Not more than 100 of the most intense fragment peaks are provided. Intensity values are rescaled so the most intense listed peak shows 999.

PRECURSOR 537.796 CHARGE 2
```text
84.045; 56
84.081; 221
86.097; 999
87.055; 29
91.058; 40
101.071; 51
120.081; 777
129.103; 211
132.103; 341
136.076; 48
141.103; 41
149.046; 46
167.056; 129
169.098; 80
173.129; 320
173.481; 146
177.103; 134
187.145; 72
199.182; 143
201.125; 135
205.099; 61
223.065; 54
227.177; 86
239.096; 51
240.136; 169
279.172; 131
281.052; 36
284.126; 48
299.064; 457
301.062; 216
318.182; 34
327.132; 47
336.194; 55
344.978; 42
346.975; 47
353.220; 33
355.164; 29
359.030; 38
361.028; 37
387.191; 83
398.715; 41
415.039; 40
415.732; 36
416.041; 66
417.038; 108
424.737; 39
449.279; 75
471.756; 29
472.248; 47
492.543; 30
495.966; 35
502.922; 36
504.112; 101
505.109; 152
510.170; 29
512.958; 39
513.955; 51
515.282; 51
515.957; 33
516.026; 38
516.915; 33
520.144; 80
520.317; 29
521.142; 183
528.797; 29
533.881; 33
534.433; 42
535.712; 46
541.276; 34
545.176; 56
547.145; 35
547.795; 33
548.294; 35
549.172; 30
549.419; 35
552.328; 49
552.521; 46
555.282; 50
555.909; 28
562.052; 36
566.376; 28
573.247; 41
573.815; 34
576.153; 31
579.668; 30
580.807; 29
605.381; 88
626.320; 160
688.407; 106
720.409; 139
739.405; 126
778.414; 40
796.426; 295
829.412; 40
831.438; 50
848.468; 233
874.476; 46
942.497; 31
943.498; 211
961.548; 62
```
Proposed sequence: SLADPAALGFI
Posterior probability: 99%
Modified residues: none
Calculated mass: 1073.5757 Da
Intensity explained: 48%
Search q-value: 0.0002
Source protein: Tyrosine-protein phosphatase non-receptor type 13 (PTPN13, Q12923)
Neutral mass: 1073.577 Da
Fragment annotation:
ion	m/z
immonium L/I	86.097
immonium F	120.081
y1	132.103
internal PA-CO	141.103
internal PA	169.098
a2	173.129
internal GF-CO	177.103
b2	201.125
internal GF	205.099
internal PAA	240.136
y2	279.172
internal ADP	284.126
y3-H2O	318.182
y3	336.194
internal PAAL	353.220
internal ADPA	355.164
b4	387.191
y4	449.279
y5	520.317
precursor-H2O(2+)	528.797
b6	555.282
b7	626.320
y7	688.407
b8	739.405
b9-H2O	778.414
b9	796.426
y9	874.476
b10	943.498

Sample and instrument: The sample was taken from Homo sapiens. The sample: run type: fraction series; strain: SK-N-MC expressing HLA-A*02:01; material: cells; health: Ewing sarcoma; treatment: interferon gamma; dose: 100 IU/mL; time: 24 h; extract: HLA class I peptides (bb7.2 immunoprecipitation); fraction: 6. There was no protease digestion in this experiment. Acquisition details: instrument Orbitrap Fusion, fragmentation HCD.